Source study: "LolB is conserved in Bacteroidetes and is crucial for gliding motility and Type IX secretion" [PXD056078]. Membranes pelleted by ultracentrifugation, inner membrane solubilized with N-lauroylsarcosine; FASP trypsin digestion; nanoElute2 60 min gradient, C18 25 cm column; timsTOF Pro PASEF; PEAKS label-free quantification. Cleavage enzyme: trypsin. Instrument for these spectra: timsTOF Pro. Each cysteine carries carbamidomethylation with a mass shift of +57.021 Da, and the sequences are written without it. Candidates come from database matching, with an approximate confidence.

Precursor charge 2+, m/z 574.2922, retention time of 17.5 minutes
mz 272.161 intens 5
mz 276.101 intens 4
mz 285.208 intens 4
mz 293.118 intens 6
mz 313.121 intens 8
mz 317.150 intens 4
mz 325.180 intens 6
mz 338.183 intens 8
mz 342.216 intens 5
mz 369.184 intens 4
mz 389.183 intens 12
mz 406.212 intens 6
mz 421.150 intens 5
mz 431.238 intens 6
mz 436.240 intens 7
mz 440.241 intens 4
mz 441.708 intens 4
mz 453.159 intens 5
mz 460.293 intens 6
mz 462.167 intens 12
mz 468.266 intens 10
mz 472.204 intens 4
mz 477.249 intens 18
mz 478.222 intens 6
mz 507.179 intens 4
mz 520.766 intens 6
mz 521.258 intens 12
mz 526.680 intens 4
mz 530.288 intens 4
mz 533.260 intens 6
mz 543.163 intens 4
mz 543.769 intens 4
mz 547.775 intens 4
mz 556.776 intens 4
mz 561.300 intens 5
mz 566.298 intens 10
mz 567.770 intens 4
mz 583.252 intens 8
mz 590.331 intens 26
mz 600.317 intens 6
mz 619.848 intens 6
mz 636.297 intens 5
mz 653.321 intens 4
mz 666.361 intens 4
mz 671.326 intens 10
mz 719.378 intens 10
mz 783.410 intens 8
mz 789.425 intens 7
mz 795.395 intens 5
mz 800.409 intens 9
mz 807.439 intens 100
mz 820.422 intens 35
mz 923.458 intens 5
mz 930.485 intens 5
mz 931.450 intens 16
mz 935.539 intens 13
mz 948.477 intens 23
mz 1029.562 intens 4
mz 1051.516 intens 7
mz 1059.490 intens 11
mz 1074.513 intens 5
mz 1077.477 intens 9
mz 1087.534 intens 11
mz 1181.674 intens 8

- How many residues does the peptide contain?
  10 residues.

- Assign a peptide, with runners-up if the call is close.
  AQQTEIAQMK (0.99)

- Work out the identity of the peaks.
  389.183	y3-NH3
406.212	y3
477.249	y4
590.331	y5
653.321	b6-H2O
671.326	b6
719.378	y6
820.422	y7
931.450	y8-NH3
948.477	y8

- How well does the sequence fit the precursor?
  Referenced to the computed m/z of 574.2924, the error is -0.4 ppm.